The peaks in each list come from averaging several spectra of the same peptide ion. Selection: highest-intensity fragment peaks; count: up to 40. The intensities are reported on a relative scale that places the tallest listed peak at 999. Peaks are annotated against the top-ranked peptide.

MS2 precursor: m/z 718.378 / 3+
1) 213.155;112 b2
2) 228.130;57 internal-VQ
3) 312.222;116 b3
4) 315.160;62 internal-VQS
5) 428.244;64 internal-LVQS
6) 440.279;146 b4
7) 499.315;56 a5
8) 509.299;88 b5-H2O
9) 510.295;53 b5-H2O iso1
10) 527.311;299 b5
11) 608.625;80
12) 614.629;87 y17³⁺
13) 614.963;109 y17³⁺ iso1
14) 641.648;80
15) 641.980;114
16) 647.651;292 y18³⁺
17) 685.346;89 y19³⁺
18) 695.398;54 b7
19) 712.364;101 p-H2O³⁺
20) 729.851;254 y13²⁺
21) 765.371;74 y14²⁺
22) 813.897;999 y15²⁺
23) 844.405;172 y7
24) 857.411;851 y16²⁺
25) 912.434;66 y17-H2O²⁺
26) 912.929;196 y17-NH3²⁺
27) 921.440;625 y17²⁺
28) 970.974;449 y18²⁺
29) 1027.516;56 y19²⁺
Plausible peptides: {"VLVQSPAPSSSQKPNTDIER": "90%"}
Calculated mass: 2152.1124 Da; Bond coverage: 8 of 19; Protein match: Anamorsin homolog (B6TB21); Position in protein: 83-102; Protein's organism: Zea mays; Order not fixed by the main ion series: P8-K13, P14-R20

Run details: The sample derives from Zea mays. Tandem mass spectra were obtained by CID.